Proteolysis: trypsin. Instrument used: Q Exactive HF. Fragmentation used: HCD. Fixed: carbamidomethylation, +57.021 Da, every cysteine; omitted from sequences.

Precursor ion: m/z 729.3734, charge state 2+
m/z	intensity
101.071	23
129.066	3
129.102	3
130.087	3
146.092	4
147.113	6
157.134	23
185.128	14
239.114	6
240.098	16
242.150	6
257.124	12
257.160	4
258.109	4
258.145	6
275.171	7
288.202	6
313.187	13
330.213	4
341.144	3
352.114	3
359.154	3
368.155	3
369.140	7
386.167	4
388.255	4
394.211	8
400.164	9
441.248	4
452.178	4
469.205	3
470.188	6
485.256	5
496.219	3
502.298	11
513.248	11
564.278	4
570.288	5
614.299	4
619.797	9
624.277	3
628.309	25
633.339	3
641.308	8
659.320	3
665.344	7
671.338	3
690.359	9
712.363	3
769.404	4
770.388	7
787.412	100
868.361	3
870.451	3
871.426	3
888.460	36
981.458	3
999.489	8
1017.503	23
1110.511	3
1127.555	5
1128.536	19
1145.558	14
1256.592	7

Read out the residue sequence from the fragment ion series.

Precursor record: m/z 729.3734 | charge 2+ | neutral mass 1456.732 Da.

y ions in order from the C-terminus, measured from water plus a proton (19.018):
y1 147.113: +128.095 = K
y2 275.171: +128.058 = Q
y3 388.255: +113.084 = L/I
y4 502.298: +114.043 = N
y5 633.339: +131.041 = M
y6 690.359: +57.020 = G
y7 787.412: +97.053 = P
y8 888.460: +101.048 = T
y9 1017.503: +129.043 = E
y10 1145.558: +128.055 = Q
Beyond the last y ion, up to the whole peptide (MH+): 312.18 = a gap, not read here

The b series is read from the N-terminus and starts from a proton (1.007):
b2 185.128: +184.121 = a gap, perhaps A + L/I
b3 313.187: +128.059 = Q
b4 441.248: +128.061 = Q
b5 570.288: +129.040 = E
b6 671.338: +101.050 = T

Result: {184.121}QQETPGMNLQK, incomplete where a mass is shown. I and L are not distinguished.

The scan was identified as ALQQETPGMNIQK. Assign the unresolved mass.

184.121 = AL (calculated 184.121)
The peptide's calculated mass is 1456.734 Da.

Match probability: 99%
Marked peaks: Imm-Q 101.07; y1-H2O 129.10; y1-NH3 130.09; y1 147.11; a2 157.13; b2 185.13; internal-QE-H2O 240.10; internal-LQ 242.15; internal-QQ 257.12; y2-H2O 257.16; internal-QE 258.11; y2-NH3 258.15; y2 275.17; b3 313.19; internal-QET-H2O 341.14; internal-QET 359.15; internal-QQE-H2O 368.16; internal-QQE 386.17; y3 388.26; y7 2+ 394.21; internal-PGMN 400.16; b4 441.25; y4 502.30; internal-PGMNI 513.25; y10-H2O 2+ 564.28; b5 570.29; y11-H2O 2+ 628.31; y5 633.34; internal-PGMNIQ 641.31; b6 671.34; y6 690.36; y7-NH3 770.39; y7 787.41; y8-H2O 870.45; y8-NH3 871.43; y8 888.46; y9-H2O 999.49; y9 1017.50; y10-H2O 1127.56; y10-NH3 1128.54; y10 1145.56; y11-NH3 1256.59